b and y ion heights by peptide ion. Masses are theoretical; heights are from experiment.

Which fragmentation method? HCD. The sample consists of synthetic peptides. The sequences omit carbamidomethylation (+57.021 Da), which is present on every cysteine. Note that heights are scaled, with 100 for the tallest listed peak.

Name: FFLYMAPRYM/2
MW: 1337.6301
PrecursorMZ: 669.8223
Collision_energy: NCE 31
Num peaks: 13
150.058 1 y1
295.144 100 b2
313.122 1 y2
408.228 25 b3
469.223 3 y3
566.276 50 y4
571.292 3 b4
637.313 59 y5
702.332 1 b5
768.353 89 y6
931.416 100 y7
1044.500 71 y8
1191.569 5 y9

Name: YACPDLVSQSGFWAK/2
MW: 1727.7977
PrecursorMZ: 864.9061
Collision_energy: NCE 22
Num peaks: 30
147.113 3 y1
218.150 5 y2
235.108 6 b2
395.138 61 b3
404.229 6 y3
551.298 1 y4
607.218 2 b5
608.319 4 y5
619.314 1 y11++
667.841 18 y12++
695.351 6 y6
720.302 10 b6
747.856 100 y13++
783.375 3 y14++
819.371 19 b7
823.410 5 y7
906.403 2 b8
910.442 40 y8
1009.510 20 y9
1034.461 2 b9
1121.493 1 b10
1122.594 5 y10
1178.515 1 b11
1237.621 3 y11
1325.583 3 b12
1334.674 88 y12
1494.705 4 y13
1511.662 2 b13
1565.742 1 y14
1582.699 2 b14

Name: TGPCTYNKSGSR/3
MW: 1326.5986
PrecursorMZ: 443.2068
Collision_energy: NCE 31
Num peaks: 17
136.073 8 Imm-Y
159.076 27 b2
175.119 7 y1
203.606 5 y4++
267.653 4 y5++
319.172 18 y3
406.204 61 y4
406.206 61 y7++
456.730 31 y8++
534.299 9 y5
536.746 70 y9++
585.272 100 y10++
613.783 60 y11++
648.342 13 y6
811.406 10 y7
912.453 15 y8
1072.484 8 y9

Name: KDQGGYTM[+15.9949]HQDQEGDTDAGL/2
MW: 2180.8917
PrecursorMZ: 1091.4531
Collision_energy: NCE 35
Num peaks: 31
132.102 27 y1
189.123 57 y2
244.129 100 b2
260.160 26 y3
372.188 49 b3
375.187 13 y4
429.209 20 b4
476.235 13 y5
486.231 22 b5
581.751 21 b10++
591.262 8 y6
639.264 66 b11++
648.284 14 y7
649.294 67 b6
703.294 38 b12++
750.342 46 b7
767.815 53 b13++
777.326 17 y8
796.326 17 b14++
853.839 53 b15++
897.377 28 b8
904.363 15 b16++
905.385 8 y9
961.877 78 b17++
997.395 19 b18++
1025.906 13 b19++
1034.436 52 b9
1148.470 8 y11
1162.495 29 b10
1277.521 27 b11
1285.529 18 y12

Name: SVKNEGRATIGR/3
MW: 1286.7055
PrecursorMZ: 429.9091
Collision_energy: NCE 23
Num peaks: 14
187.108 1 b2
232.140 1 y2
315.203 1 b3
365.720 3 y7++
386.209 1 b7++
421.728 1 b8++
429.246 1 b4
430.241 100 y8++
487.262 7 y9++
517.309 1 y5
551.310 15 y10++
557.304 1 b11++
558.288 1 b5
600.844 1 y11++

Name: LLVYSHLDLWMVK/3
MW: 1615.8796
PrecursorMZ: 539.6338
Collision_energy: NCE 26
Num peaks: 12
147.113 7 y1
227.175 25 b2
246.181 3 y2
521.281 6 y8++
564.797 14 y9++
646.329 25 y10++
695.863 100 y11++
752.405 28 y12++
791.412 5 y6
904.496 4 y7
1128.587 3 y9
1291.650 3 y10

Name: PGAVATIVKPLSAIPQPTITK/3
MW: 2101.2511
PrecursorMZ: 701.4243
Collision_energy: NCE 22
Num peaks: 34
147.113 2 y1
155.081 4 b2
226.119 12 b3
248.160 3 y2
325.187 20 b4
392.732 48 y7++
396.224 17 b5
449.274 3 y8++
467.790 1 b10++
497.272 9 b6
524.332 2 b11++
559.345 6 y5
603.366 18 b13++
633.377 13 y12++
659.908 71 b14++
708.435 1 b15++
709.424 26 b8
746.958 13 y14++
772.464 2 b16++
784.456 100 y7
803.501 6 y15++
837.519 5 b9
854.024 23 y16++
889.543 29 y17++
897.540 3 y8
928.056 2 b19++
939.077 6 y18++
968.578 2 y9
974.596 4 y19++
1003.106 6 y20++
1055.609 3 y10
1205.725 4 b13
1265.746 5 y12
1318.809 9 b14

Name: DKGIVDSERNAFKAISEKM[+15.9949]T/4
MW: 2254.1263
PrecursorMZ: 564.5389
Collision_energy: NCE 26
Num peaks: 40
120.066 9 y1
244.129 19 b2
267.101 10 y2
301.151 3 b3
362.681 3 y6++
395.196 3 y3
398.199 3 y7++
414.235 6 b4
462.247 2 y8++
471.250 1 y12+++
487.588 2 b13+++
511.267 16 b14+++
513.303 2 b5
524.238 3 y4
535.781 42 y9++
543.275 29 y14+++
548.962 12 b15+++
557.778 3 b10++
577.972 1 b16+++
581.617 4 y15+++
593.297 9 b11++
611.271 27 y5
614.640 20 y16+++
620.987 1 b17+++
628.321 10 y11++
628.330 10 b6
652.335 9 y17+++
663.685 27 b18+++
666.831 16 b12++
671.342 100 y18+++
712.697 3 b19+++
724.355 10 y6
730.878 15 b13++
766.397 5 b14++
795.392 9 y7
814.409 1 y14++
921.457 2 y16++
923.487 1 y8
930.976 1 b17++
995.024 1 b18++